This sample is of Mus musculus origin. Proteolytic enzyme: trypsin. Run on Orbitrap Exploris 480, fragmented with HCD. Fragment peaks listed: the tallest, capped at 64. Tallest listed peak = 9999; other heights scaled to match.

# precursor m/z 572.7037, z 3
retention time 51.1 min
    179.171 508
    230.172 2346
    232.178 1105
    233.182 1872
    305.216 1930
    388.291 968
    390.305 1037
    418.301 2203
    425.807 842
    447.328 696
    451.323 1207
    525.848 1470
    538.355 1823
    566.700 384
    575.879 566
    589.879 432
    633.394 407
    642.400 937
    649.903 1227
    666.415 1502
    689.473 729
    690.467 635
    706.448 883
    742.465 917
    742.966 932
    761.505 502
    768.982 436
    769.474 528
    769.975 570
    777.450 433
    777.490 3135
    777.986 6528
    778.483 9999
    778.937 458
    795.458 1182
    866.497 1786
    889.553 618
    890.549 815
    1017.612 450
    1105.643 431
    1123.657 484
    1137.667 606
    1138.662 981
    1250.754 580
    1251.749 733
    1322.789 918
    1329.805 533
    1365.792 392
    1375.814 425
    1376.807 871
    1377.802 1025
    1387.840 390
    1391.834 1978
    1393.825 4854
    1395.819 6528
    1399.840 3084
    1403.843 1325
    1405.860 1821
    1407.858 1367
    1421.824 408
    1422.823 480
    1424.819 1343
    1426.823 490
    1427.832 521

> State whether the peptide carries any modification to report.
Yes, this peptide carries a TMTpro tag on the N-terminus, a TMTpro tag on K2 and a TMTpro tag on K7.

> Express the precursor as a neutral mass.
Result 1715.089 Da; calc: (m/z − 1.00728) × 3.

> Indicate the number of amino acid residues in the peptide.
Residues: 7.

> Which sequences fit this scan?
[TMTpro]-LK[TMTpro]AEQSK[TMTpro] (secure)

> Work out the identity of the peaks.
451.323,y1 +K[TMTpro]
538.355,y2 +S
666.415,y3 +Q
795.458,y4 +E
866.497,y5 +A
649.903,y6^2+ +K[TMTpro]
418.301,b1 +[TMTpro]-L
425.807,b2^2+ +K[TMTpro]
525.848,b4^2+ +AE
589.879,b5^2+ +Q
633.394,b6^2+ +S
777.450,y4-18
390.305,a1
566.700,prec-18^3+
305.216,intact tag

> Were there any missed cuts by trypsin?
Yes; the enzyme missed 1, after K2.

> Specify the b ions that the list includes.
b1, b2, b4, b5 and b6.

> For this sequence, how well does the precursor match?
The expected m/z is 572.6994, making the error +7.5 ppm.